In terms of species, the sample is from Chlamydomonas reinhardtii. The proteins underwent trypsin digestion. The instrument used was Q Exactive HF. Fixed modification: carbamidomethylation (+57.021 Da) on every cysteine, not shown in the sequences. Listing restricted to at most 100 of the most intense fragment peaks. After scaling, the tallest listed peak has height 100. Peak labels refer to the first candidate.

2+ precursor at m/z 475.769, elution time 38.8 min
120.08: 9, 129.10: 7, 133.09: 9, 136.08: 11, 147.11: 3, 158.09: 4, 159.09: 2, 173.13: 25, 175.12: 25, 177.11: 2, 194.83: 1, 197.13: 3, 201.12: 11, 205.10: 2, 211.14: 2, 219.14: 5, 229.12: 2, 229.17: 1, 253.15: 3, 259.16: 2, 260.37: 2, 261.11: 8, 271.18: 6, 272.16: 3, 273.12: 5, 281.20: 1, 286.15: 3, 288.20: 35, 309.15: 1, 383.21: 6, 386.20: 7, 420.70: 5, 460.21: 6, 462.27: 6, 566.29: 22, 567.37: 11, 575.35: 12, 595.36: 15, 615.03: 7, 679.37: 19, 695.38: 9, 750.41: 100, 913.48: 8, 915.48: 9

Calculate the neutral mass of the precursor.
949.523 Da. Working: subtract the proton mass 1.00728 from the m/z, then multiply by 2.

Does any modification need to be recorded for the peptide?
No, there is none to report.

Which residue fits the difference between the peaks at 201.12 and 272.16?
Gap 71.04: alanine (A), residue mass 71.04.

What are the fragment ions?
- 136.08: immonium Y
- 158.09: y1-NH3
- 173.13: a2
- 175.12: y1
- 201.12: b2
- 229.12: int DL
- 271.18: y2-NH3
- 272.16: b3
- 288.20: y2
- 386.20: y3-NH3
- 566.29: y4
- 679.37: y5
- 750.41: y6

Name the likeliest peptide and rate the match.
  SIALYDLR (0.99)